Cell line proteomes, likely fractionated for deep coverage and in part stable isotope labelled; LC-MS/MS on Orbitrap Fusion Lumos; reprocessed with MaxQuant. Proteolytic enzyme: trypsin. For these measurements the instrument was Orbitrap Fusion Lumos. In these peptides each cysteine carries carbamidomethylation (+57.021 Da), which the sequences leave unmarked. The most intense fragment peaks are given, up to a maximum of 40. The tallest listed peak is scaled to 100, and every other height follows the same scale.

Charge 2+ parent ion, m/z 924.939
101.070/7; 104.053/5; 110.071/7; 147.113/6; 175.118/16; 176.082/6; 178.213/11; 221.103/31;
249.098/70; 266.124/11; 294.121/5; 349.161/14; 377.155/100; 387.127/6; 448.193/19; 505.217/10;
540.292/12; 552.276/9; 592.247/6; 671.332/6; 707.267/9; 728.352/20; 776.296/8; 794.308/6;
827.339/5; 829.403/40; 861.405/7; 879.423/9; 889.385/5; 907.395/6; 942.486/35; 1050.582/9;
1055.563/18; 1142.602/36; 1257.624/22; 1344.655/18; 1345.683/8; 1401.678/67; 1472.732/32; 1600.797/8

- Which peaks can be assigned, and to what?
    175.118 y1
  540.292 y4
  671.332 y5
  728.352 y6
  829.403 y7
  942.486 y8
  1055.563 y9
  1142.602 y10
  1257.624 y11
  1344.655 y12
  1401.678 y13
  1472.732 y14
  1600.797 y15
  249.098 b2
  377.155 b3
  448.193 b4
  505.217 b5
  592.247 b6
  707.267 b7
  794.308 b8
  907.395 b9
  776.296 b8-H2O
  889.385 b9-H2O
  221.103 a2
  349.161 a3
  266.124 int HQ
  101.070 imm. Q
  104.053 imm. M
  110.071 imm. H

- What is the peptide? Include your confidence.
  [-17.0265]-QHQAGSDSLLTGMAFFR 99%

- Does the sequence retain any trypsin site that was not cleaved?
  It has none.